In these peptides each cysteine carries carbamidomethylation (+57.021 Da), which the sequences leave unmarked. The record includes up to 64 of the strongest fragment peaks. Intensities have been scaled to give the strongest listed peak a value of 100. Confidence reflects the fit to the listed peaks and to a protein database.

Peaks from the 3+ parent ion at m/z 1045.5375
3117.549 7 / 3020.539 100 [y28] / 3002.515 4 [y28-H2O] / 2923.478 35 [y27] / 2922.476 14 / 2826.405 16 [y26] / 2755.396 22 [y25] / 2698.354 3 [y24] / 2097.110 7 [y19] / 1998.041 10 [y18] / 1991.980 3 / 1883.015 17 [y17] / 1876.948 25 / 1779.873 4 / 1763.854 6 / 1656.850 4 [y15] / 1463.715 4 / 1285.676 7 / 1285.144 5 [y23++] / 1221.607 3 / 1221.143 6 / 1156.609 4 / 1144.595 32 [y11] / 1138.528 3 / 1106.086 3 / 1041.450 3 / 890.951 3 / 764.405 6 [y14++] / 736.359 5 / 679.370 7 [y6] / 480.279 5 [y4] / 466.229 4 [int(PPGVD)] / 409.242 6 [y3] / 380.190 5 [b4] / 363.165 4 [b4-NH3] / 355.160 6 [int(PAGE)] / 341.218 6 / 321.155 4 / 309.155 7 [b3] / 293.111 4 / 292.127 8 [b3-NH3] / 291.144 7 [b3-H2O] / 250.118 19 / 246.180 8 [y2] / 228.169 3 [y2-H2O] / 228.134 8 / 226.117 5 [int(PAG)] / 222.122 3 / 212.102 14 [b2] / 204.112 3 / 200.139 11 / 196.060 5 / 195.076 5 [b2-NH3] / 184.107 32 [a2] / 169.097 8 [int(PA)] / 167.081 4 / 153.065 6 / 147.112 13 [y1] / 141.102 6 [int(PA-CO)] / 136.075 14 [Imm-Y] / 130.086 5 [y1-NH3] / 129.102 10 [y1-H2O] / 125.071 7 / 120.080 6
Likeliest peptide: NPPAGEEETLVDLLENRIPPGVDQAAYVK 99%
Modifications: none; Formula: C138H220N36O47; Calculated monoisotopic mass: 3133.5932 Da; Mass error: -0.8 ppm; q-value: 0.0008; Neutral mass: 3133.591 Da; Order not fixed by the main ion series: E7-L10, N16-I18, P19-D23, Q24-A25

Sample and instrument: The peptides come from proteins digested with trypsin. Instrument: Q Exactive. Fragment m/z values are singly charged equivalents where a charge could be assigned, and as recorded otherwise.